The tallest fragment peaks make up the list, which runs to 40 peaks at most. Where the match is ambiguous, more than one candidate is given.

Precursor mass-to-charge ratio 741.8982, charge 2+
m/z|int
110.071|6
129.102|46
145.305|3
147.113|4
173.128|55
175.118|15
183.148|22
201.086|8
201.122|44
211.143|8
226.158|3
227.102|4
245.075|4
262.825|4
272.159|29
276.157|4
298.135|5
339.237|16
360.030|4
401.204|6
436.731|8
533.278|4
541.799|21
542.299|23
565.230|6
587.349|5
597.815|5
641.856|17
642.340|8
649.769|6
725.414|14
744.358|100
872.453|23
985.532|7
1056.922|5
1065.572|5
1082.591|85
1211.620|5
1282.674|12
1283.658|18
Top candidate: TVAEPIKPGQESAR
Confidence in the match: 99%
Could also be: n/a
Mods: none | Monoisotopic mass: 1481.7838 Da | Error: -1.3 ppm | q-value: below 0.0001 | Protein match: NCKAP1 (MEDL_60441, A0A8S3UT88) | Protein's organism: Mytilus edulis | Measured neutral mass: 1481.782 Da | Order taken from the database: T1-V2, P8-A13
Labelled peaks: 175.12 is y1, 744.36 is y7, 872.45 is y8, 436.73 is y8 2+, 985.53 is y9, 1082.59 is y10, 541.80 is y10 2+, 1282.67 is y12, 201.12 is b2, 272.16 is b3, 401.20 is b4, 1065.57 is y10-NH3, 173.13 is a2, 183.15 is int PI-CO, 201.09 is int AE, 211.14 is int PI, 227.10 is int EP, 339.24 is int PIK, 542.30 is y10 2+ 13C

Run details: The sample was sourced from Mytilus edulis. Experimental condition: material: digestive gland mitochondria; extract: phosphoprotein enrichment; treatment: hypoxia-reoxygenation (10 min anoxia, 15 min reoxygenation). Proteins were proteolysed with trypsin. Instrument: Q Exactive.